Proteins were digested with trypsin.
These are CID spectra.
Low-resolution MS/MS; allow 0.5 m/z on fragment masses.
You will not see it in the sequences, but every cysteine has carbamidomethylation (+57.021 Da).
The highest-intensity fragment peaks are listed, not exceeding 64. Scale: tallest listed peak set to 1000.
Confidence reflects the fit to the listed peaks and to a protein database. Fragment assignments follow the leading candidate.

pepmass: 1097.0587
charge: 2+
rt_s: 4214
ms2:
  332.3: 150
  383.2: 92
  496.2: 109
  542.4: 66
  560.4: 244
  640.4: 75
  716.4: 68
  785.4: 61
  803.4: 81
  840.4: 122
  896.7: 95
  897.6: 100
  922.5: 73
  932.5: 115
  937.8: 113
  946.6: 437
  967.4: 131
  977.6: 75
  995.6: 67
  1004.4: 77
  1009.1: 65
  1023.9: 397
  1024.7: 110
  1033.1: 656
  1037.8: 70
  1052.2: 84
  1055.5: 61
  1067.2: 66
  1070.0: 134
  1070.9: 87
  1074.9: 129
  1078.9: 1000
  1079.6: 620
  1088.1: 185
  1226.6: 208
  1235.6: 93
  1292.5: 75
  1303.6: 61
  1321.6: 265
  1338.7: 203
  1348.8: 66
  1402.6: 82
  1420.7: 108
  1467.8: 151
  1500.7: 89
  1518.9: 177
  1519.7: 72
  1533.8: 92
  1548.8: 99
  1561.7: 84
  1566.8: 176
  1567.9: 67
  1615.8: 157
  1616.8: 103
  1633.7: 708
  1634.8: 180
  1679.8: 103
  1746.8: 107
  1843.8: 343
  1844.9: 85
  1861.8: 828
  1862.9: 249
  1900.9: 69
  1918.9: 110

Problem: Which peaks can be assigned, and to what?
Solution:
1861.8 b16
1633.7 b14
946.6 y16++
1023.9 b18++ or y18-H2O++
1843.8 b16-H2O
1321.6 y11-NH3
1862.9 b16 13C
560.4 y5
1226.6 b11
1338.7 y11
1088.1 parent-H2O++
1634.8 b14 13C
1518.9 b13
1566.8 y13
1615.8 b14-H2O
1467.8 y12
332.3 y3
967.4 y8
840.4 y14++
1918.9 b17
496.2 b5-H2O
1746.8 b15
1679.8 y14
1548.8 y13-H2O
383.2 b4-H2O
1500.7 b13-H2O
1844.9 b16-H2O 13C
1004.4 y17++
922.5 b16-H2O++
1519.7 b13 13C
1900.9 b17-H2O
1567.9 y13 13C
542.4 y5-H2O

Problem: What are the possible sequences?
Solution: EGDVLLVENTRYEDLDGKK
Assignment confidence: almost certain
Next best: none

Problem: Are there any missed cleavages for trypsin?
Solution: The sequence shows 2: after R11 and K18.